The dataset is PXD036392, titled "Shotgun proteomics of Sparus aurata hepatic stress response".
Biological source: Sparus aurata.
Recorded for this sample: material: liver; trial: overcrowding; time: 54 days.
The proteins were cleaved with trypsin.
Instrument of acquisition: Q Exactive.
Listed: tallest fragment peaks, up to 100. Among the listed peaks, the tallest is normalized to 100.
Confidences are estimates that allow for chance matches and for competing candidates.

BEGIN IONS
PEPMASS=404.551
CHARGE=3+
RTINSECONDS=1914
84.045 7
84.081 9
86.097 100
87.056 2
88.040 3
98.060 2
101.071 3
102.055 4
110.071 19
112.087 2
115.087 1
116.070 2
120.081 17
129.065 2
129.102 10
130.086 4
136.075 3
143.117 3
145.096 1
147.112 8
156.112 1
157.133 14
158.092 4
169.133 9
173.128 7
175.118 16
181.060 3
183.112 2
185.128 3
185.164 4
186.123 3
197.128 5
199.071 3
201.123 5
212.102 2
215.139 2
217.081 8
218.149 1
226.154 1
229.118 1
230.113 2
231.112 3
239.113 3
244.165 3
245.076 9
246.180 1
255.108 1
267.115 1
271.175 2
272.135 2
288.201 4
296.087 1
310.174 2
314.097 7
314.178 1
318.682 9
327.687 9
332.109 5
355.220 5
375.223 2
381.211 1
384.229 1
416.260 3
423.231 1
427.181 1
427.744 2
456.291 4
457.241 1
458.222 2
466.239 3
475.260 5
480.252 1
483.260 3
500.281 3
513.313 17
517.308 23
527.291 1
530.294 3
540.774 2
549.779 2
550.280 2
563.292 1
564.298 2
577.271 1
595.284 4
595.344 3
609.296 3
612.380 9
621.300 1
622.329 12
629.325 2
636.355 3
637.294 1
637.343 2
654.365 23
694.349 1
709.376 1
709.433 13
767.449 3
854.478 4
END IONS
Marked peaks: {"175.12": "y1", "288.20": "y2", "416.26": "y3", "517.31": "y4", "654.37": "y5", "327.69": "y5^2", "767.45": "y6", "384.23": "y6^2", "854.48": "y7", "427.74": "y7^2", "549.78": "y9^2", "229.12": "b2", "158.09": "y1-17", "271.18": "y2-17", "500.28": "y4-17", "636.36": "y5-18", "637.34": "y5-17", "318.68": "y5-18^2", "375.22": "y6-18^2", "483.26": "y8-18^2", "540.77": "y9-18^2", "427.18": "b4-18", "201.12": "a2", "199.07": "internal ES-18", "212.10": "internal TQ-18", "217.08": "internal ES", "230.11": "internal TQ", "239.11": "internal HT", "245.08": "internal DE", "314.10": "internal DES-18", "332.11": "internal DES", "480.25": "internal IHTQ", "84.05": "immonium E-18", "86.10": "immonium L/I", "88.04": "immonium D", "101.07": "immonium Q", "102.06": "immonium E", "110.07": "immonium H", "112.09": "immonium R-17", "550.28": "y9^2 M+1"}
ID: IDESIHTQLR - 99%
Molecular formula: C51H86N16O18 | Explained intensity: 57% | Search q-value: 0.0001 | Source protein: Eukaryotic translation initiation factor 3 subunit L (EIF3L, A0A671XK34) | Position in protein: 385-394 | Organism: Sparus aurata | Measured neutral mass: 1210.631 Da